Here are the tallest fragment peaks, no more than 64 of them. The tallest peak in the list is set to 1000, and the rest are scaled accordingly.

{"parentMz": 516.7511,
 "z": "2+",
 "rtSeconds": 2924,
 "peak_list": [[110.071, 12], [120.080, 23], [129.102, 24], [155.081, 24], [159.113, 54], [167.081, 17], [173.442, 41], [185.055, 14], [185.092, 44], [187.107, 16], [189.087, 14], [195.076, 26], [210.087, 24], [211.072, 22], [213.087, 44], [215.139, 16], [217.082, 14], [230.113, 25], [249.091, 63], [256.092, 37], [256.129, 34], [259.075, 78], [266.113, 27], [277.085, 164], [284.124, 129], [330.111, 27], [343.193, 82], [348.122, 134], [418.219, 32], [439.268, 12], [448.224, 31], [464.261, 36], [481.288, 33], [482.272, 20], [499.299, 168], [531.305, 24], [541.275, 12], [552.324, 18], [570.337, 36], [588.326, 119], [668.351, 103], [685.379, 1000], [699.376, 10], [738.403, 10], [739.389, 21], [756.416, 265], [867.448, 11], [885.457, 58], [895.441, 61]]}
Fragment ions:
| m/z | ion |
|---|---|
| 531.305 | y4 |
| 588.326 | y5 +G |
| 685.379 | y6 +P |
| 343.193 | y6^2+ |
| 756.416 | y7 +A |
| 277.085 | b2 +EM[Oxidation] |
| 348.122 | b3 +A |
| 668.351 | y6-NH3 |
| 739.389 | y7-NH3 |
| 213.087 | b2-CH4SO |
| 259.075 | b2-H2O |
| 284.124 | b3-CH4SO |
| 330.111 | b3-H2O |
| 249.091 | a2 |
| 155.081 | int. PG |
| 481.288 | int. PGRGL |
Leading candidate: EM[Oxidation]APGRGLW
Confidence in the match: very likely
Modifications: oxidation on M2
Calculated monoisotopic mass: 1031.4859 Da
Precursor error: +1.7 ppm
Explained intensity: 70%
Bonds covered: 4 of 8
Source protein: AP-4 complex accessory subunit RUSC1 (RUSC1, Q9BVN2)
Protein positions: 775-783
Species: Homo sapiens
Measured neutral mass: 1031.488 Da

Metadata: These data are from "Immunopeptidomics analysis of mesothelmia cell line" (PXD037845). Sample from Homo sapiens. Digestion: none; peptides measured without protease treatment. Recorded on Orbitrap Fusion.